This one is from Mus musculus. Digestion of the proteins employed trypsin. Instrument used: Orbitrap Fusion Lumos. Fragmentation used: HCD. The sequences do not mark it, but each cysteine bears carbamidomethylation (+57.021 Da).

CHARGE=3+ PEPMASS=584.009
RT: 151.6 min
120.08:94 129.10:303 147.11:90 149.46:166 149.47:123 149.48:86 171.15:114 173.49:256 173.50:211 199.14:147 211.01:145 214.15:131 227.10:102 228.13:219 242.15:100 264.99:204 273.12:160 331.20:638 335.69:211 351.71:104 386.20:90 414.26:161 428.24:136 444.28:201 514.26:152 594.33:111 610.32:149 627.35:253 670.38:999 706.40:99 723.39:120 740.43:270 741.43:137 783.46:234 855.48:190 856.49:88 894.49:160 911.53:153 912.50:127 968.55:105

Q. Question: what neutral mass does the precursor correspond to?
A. Subtract 1.00728 from the m/z and multiply the result by 3: 1749.005 Da.

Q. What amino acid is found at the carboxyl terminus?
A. K, that is, lysine.

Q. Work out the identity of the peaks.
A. 147.11 is y1; 331.20 is y3; 444.28 is y4; 670.38 is y6; 335.69 is y6²⁺; 783.46 is y7; 242.15 is b2; 514.26 is b5; 627.35 is b6; 740.43 is b7; 129.10 is y1-H2O; 894.49 is y8-NH3; 610.32 is b6-NH3; 723.39 is b7-NH3; 214.15 is a2; 227.10 is internal PE; 228.13 is internal VQ; 273.12 is internal SNA; 386.20 is internal SNAL

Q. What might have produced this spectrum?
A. LQSNALLVQLPELPSK, very strong, 99%